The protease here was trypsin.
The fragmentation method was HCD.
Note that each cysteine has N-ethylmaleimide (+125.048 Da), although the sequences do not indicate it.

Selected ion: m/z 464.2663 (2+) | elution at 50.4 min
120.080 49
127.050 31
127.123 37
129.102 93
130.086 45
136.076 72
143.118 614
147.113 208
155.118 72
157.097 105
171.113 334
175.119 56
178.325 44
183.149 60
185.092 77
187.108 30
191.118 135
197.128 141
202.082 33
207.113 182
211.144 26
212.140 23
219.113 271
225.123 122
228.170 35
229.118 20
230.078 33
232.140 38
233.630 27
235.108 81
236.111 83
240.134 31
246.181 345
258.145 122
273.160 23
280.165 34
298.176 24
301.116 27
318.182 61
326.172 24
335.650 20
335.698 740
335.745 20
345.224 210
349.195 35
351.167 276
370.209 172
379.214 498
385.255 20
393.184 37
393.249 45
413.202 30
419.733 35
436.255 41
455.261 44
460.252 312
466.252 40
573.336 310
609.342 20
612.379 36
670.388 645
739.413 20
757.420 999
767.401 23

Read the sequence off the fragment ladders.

Converting the precursor at m/z 464.2663 (2+) to neutral mass gives 926.518 Da.

y series (read from the C-terminus; start 19.018, water plus a proton):
y1 175.119: +156.101 = R
y2 232.140: +57.021 = G
y3 345.224: +113.084 = L/I
y4 460.252: +115.028 = D
y5 573.336: +113.084 = L/I
y6 670.388: +97.052 = P
y7 757.420: +87.032 = S
The whole peptide (MH+) lies 170.11 above the last y ion, matching a gap, perhaps A + V, or G + L/I

Start at 1.007 (a proton) and follow the b series from the N-terminus:
b2 171.113: +170.106 = a gap, perhaps A + V, or G + L/I
b3 258.145: +87.032 = S

Sequence with mass gaps: [gap 170.106]SPLDLGR. L stands for leucine or isoleucine, which have the same mass.

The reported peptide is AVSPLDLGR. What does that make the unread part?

- AV: calculated 170.106, observed 170.106
Total: 926.519 Da calculated, 926.518 Da from the precursor.

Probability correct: 0.99
Peaks accounted for: y1 175.12, y2 232.14, y3 345.22, y4 460.25, y5 573.34, y6 670.39, y6++ 335.70, y7 757.42, y7++ 379.21, b2 171.11, b3 258.15, y7-H2O 739.41, y7-H2O++ 370.21, b3-H2O 240.13, a2 143.12, prec-H2O++ 455.26, internal-SP-CO 157.10, internal-PL-CO 183.15, internal-SP 185.09, internal-VS 187.11, internal-PL 211.14, internal-LD 229.12, internal-SPL-H2O 280.17, internal-SPL 298.18, internal-PLD 326.17, internal-SPLD 413.20